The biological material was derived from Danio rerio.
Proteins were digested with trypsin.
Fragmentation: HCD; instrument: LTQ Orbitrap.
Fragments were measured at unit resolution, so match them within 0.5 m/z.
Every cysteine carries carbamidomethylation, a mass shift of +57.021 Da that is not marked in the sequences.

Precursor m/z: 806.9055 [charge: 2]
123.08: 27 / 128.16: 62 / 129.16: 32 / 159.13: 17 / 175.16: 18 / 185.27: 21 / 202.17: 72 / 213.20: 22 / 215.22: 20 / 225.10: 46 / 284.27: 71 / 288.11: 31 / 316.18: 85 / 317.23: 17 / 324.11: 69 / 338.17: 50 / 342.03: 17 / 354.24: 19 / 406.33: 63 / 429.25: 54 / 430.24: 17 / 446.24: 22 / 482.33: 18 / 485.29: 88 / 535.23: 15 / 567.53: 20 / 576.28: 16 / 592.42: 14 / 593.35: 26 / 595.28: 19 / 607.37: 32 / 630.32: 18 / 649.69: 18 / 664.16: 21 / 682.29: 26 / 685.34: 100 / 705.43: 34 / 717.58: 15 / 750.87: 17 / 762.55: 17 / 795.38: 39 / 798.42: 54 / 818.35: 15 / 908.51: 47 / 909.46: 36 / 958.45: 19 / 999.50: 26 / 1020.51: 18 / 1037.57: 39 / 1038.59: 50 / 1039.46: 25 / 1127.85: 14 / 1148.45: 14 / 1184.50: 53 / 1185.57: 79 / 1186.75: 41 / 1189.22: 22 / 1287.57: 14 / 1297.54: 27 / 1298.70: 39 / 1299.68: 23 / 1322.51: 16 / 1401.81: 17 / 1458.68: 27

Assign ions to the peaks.
128.16 a1; 288.11 a2; 316.18 b2; 429.25 b3; 430.24 b3 isotope; 446.24 y4; 576.28 b4; 593.35 y5; 649.69 y11 2+; 705.43 b5; 795.38 y7; 818.35 b6; 908.51 y8; 1020.51 b8; 1037.57 y9; 1184.50 y10

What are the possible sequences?
(+42.01)-ICLFELSDFKGNK - 85%